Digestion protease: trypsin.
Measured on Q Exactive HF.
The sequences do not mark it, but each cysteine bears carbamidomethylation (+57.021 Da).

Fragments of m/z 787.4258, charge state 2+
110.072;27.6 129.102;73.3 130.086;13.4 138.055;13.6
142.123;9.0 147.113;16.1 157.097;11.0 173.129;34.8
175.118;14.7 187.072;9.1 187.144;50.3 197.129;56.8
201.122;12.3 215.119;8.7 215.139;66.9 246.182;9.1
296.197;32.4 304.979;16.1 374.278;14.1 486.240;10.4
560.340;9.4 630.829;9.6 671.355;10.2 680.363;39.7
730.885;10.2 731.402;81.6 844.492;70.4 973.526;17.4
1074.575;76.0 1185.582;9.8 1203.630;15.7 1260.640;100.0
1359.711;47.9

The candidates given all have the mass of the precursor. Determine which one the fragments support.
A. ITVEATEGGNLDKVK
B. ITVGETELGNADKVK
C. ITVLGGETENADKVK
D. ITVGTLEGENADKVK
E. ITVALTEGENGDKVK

ITVGETELGNADKVK, option B. Matching the b and y ions to the spectrum gives 9 for A, 15 for B, 10 for C, 11 for D and 9 for E.

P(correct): 0.99
Peak assignments:
129.102 y1-H2O
130.086 y1-NH3
147.113 y1
157.097 internal-VG
173.129 internal-TV-CO
187.072 internal-GE
187.144 a2
197.129 b2-H2O
201.122 internal-TV
215.139 b2
246.182 y2
296.197 b3-H2O
374.278 y3
560.340 y5
630.829 y12^2
671.355 y13-H2O^2
680.363 y13^2
730.885 y14^2
731.402 y7
844.492 y8
973.526 y9
1074.575 y10
1203.630 y11
1260.640 y12
1359.711 y13